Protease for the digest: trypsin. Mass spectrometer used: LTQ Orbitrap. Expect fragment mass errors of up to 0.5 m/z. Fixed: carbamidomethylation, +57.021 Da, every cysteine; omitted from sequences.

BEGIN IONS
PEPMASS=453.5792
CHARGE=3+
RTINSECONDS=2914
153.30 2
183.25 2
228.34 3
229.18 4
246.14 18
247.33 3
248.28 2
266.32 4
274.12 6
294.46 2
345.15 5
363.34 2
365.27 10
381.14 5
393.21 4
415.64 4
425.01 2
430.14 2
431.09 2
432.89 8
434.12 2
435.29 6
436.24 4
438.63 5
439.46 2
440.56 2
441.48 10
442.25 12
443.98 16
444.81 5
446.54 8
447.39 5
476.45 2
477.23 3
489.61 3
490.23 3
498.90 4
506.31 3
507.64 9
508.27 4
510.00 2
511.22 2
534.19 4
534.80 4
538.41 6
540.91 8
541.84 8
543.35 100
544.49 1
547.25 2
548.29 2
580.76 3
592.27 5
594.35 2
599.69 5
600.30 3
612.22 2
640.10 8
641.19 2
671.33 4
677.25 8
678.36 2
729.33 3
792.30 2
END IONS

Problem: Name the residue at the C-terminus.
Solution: Lysine, i.e. K.

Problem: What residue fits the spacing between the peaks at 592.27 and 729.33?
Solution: gap=137.06; residue=histidine (H); residue mass=137.06

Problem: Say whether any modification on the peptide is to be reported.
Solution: Yes, the peptide carries a heavy SILAC label on K12.

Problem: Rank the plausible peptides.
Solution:
1. CLALATHDNPLK[Label:13C(6)]: 99%

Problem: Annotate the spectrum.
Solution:
543.35: y10^2+
246.14: a2
365.27: y6^2+
441.48: b8^2+
507.64: y9^2+
274.12: b2
345.15: b3
592.27: y5
266.32: y2
729.33: y6
477.23: y4

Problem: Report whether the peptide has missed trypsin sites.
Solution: Count: 0.

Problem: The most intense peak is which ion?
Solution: At m/z 543.35: y10^2+, corresponding to the last 10 residues (ALATHDNPLK), charge 2+.

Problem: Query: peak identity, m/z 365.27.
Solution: Peak at m/z 365.27, assigned y6^2+: the last 6 residues (HDNPLK), charge 2+.